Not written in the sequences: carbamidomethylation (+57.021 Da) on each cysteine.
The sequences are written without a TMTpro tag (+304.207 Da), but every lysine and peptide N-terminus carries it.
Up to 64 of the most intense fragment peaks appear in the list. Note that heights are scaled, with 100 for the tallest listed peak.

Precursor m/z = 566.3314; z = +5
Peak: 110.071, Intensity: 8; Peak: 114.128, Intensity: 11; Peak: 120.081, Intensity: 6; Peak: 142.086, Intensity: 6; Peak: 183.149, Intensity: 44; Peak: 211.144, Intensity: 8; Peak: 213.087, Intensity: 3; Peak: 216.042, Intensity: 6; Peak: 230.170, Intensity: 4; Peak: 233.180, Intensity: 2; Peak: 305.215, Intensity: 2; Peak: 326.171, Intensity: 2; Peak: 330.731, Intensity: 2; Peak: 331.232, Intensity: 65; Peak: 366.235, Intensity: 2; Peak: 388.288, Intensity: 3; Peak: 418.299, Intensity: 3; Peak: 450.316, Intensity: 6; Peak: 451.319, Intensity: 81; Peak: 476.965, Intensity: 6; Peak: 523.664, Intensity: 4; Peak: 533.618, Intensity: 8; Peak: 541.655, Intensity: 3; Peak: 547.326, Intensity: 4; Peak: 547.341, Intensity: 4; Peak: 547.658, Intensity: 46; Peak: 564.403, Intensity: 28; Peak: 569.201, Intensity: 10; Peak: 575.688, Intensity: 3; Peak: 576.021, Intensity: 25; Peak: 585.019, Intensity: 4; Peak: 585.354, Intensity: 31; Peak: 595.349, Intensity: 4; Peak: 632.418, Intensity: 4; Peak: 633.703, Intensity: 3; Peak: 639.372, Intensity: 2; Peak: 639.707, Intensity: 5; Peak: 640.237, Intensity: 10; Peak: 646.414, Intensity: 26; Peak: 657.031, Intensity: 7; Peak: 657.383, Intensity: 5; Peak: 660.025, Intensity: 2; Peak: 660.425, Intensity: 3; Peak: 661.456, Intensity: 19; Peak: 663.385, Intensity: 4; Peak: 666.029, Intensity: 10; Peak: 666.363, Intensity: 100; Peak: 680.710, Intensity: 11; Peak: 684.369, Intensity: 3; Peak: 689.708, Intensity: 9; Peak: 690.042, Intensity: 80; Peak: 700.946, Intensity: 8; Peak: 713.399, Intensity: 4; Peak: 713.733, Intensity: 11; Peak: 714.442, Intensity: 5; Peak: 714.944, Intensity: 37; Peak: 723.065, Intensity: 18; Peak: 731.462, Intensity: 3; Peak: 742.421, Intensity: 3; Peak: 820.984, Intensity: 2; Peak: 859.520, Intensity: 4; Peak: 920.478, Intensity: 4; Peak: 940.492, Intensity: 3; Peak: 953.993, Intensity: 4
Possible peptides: {"IEIAQKHPDIY[Phospho]AVPIK": "99%"}
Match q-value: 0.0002
Source protein: Tight junction protein 2 (TJP2, Q9UDY2)
Residues: 1108-1123
Taxon: Homo sapiens
Observed mass: 2826.621 Da
Residues whose order the peaks leave open: P8-D9
Peaks accounted for: 666.363 b11+++, 451.319 y1, 690.042 b12+++, 331.232 y3++, 547.658 b9+++, 183.149 int PI-CO, 714.944 b7++, 585.354 b10+++, 564.403 y2, 646.414 b6++, 661.456 y3, 723.065 b13+++, 569.201 int PDIY[Phospho], 640.237 int PDIY[Phospho]A, 110.071 imm H, 211.144 int PI, 476.965 b7+++, 216.042 imm Y(ph), 547.341 b2, 859.520 b5, 660.425 b3, 213.087 int PD, 731.462 b4, 418.299 b1, 305.215 tag ion, 820.984 b9++, 326.171 int PDI

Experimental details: Organism(s): Homo sapiens. The sample was digested using trypsin. Fragmentation was carried out by HCD, with Orbitrap Exploris 480 as the instrument.